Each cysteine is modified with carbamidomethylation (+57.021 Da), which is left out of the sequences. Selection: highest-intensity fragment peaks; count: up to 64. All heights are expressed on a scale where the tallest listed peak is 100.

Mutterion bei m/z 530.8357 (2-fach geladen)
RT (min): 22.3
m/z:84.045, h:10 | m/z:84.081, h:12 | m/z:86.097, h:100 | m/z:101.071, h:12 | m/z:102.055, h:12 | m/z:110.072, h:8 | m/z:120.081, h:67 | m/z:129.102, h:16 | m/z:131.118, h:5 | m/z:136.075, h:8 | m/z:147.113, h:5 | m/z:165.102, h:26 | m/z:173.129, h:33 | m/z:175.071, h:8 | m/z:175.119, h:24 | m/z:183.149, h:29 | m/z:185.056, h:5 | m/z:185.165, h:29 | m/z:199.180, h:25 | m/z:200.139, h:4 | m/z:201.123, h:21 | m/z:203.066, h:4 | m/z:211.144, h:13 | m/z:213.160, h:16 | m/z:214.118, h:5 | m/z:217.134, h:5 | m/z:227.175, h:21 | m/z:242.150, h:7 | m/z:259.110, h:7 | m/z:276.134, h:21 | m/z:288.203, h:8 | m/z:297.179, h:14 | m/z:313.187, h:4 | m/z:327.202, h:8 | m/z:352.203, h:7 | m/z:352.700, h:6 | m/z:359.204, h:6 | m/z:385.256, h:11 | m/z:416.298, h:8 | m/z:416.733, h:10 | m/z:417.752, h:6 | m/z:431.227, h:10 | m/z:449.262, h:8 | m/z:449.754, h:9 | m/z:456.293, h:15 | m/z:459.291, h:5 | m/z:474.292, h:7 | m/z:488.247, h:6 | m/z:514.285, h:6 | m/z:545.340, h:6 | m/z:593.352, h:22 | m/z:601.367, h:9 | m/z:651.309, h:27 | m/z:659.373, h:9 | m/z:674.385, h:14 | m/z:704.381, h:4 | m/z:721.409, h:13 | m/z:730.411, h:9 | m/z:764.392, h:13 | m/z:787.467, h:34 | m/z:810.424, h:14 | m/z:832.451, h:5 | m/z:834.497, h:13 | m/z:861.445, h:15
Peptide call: LLLQHAPLR - very high, 99%
Monoisotopic mass: 1059.6553 Da
Precursor error: +1.5 ppm
Bonds covered: 8 of 8
Measured neutral mass: 1059.657 Da
What each peak is: y1 = 175.119 | y2 = 288.203 | y3 = 385.256 | y4 = 456.293 | y5 = 593.352 | y5++ = 297.179 | y6 = 721.409 | y7 = 834.497 | y7++ = 417.752 | y8++ = 474.292 | b2 = 227.175 | y6-NH3 = 704.381 | y6-NH3++ = 352.700 | a2 = 199.180 | imm(Q-NH3) = 84.045 | imm(L/I) = 86.097 | imm(Q) = 101.071 | imm(H) = 110.072

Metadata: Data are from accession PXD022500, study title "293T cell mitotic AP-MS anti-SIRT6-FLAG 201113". The material is from Homo sapiens. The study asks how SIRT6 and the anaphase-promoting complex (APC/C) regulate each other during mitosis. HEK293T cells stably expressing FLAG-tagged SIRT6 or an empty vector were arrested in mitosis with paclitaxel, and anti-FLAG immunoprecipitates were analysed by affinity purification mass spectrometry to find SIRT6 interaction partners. The sample: strain: HEK293T; material: cells; treatment: paclitaxel (mitotic arrest); time: mitosis; medium: DMEM with 10% fetal bovine serum; extract: anti-FLAG immunoprecipitation, in-gel digest. Proteins were subjected to digestion with trypsin. Instrument: Q Exactive HF; fragmentation: HCD.